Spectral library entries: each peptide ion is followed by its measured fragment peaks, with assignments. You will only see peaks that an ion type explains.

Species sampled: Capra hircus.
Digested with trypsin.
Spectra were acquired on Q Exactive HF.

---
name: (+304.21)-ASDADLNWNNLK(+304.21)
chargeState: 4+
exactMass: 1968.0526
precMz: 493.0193
peakList:
  159.0767: 6  # int(DA-28)
  159.0913: 68  # imm(W)
  175.0721: 7  # int(SD-28)
  187.0717: 7  # int(DA)
  200.1399: 6  # int(LN-28)
  201.1232: 17  # int(DL-28)
  203.0665: 10  # int(SD)
  228.1349: 4  # int(LN)
  229.0925: 4  # int(NN)
  229.1172: 5  # int(DL)
  273.1351: 13  # int(NW-28)
  274.1039: 4  # int(SDA)
  301.1292: 9  # int(NW)
  302.0989: 6  # int(DAD)
  305.2104: 37  # intact tag
  343.1617: 4  # int(DLN)
  348.2526: 4  # a1
  376.2467: 42  # b1
  445.2693: 7  # b2-18
  451.3151: 100  # y1
  463.2806: 9  # b2
  560.2977: 4  # b3-18
  564.3997: 15  # y2
  578.3068: 48  # b3
  649.3439: 7  # b4
  661.4172: 6  # y3-17
  678.4434: 8  # y3
  746.3646: 4  # b5-18
  764.3697: 35  # b5
  775.4597: 5  # y4-17
  792.4869: 8  # y4
  877.4616: 5  # b6
  991.4938: 13  # b7
Conf.: 99%

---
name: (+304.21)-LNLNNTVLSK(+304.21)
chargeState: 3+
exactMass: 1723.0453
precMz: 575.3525
peakList:
  173.1284: 11  # int(TV-28)
  183.1130: 6  # int(TV-18)
  198.0869: 14  # int(NT-18)
  200.1400: 6  # int(NL-28)
  201.1240: 6  # int(TV)
  216.0982: 10  # int(NT)
  228.1344: 11  # int(NL)
  229.0934: 6  # int(NN)
  305.2083: 27  # intact tag
  390.2963: 8  # a1
  418.2930: 64  # b1
  451.3139: 42  # y1
  504.3431: 8  # a2
  532.3356: 100  # b2
  538.3459: 73  # y2
  617.4224: 11  # a3
  645.4200: 44  # b3
  651.4307: 59  # y3
  750.5033: 13  # y4
  759.4635: 44  # b4
  856.4786: 6  # b5-17
  873.5040: 22  # b5
  956.5413: 20  # b6-18
  974.5579: 10  # b6
Conf.: 99%

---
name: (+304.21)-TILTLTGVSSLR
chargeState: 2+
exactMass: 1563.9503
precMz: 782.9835
peakList:
  158.0928: 16  # y1-17
  175.1190: 98  # y1
  271.1759: 15  # y2-17
  406.2565: 76  # b1
  445.2427: 18  # y4-17
  491.3495: 13  # a2
  501.3335: 23  # b2-18
  519.3417: 40  # b2
  618.3578: 29  # y6
  632.4281: 30  # b3
  715.4645: 18  # b4-18
  719.4071: 50  # y7
  773.9760: 17  # parent-18^2+
  832.4895: 41  # y8
  933.5386: 81  # y9
  1004.6294: 14  # b7
  1046.6215: 100  # y10
  1159.7074: 90  # y11
Conf.: 99%

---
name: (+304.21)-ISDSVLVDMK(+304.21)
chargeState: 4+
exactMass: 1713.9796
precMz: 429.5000
peakList:
  104.0529: 76  # imm(M)
  159.1135: 11  # int(SV-28)
  187.1071: 11  # int(SV)
  215.1017: 13  # int(VD)
  305.2104: 35  # intact tag
  418.2933: 62  # b1
  451.3134: 100  # y1
  582.3547: 30  # y2
  620.3561: 43  # b3
  679.3790: 11  # y3-18
  689.3801: 45  # b4-18
  697.3835: 37  # y3
  707.3796: 54  # b4
  788.4453: 14  # b5-18
  796.4425: 10  # y4
  806.4548: 22  # b5
Conf.: 99%